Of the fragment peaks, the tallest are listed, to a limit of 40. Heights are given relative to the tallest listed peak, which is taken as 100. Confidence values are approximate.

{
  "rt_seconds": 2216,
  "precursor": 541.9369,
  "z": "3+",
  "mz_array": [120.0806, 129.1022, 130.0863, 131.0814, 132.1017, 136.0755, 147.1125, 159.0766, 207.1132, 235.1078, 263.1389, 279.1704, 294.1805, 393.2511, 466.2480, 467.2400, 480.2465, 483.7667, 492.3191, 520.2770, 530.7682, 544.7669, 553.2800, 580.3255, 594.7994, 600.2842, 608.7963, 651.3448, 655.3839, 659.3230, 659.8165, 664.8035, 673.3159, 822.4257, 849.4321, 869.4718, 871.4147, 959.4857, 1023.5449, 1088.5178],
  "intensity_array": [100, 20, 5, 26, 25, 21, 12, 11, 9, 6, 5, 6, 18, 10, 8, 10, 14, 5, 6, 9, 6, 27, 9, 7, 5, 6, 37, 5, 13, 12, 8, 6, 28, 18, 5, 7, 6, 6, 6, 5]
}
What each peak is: y(1) +L = 132.1017, y(2) +F = 279.1704, b(3) +RFY = 467.2400, b(4) +L = 580.3255, b(7) +AGN = 822.4257, b(8) +H = 959.4857, b(8)^2+ = 480.2465, b(9) +E = 1088.5178, b(9)^2+ = 544.7669, b(10)^2+ +Q = 608.7963, b(11)^2+ +E = 673.3159, b(10)-NH3^2+ = 600.2842, b(11)-NH3^2+ = 664.8035, immonium F = 120.0806, immonium Y = 136.0755
Candidate sequences: {"RFYLAGNHEQEFL": "99%"}
Modified residues: none
Molecular formula: C75H106N20O21
Calculated mass: 1622.7841 Da
Explained intensity: 58%
Bond coverage: 8 of 12
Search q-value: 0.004
Observed mass: 1622.789 Da
Residues whose order the peaks leave open: R1-Y3, A5-N7

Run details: Enzyme used for proteolysis: trypsin. Acquired on Q Exactive HF with HCD.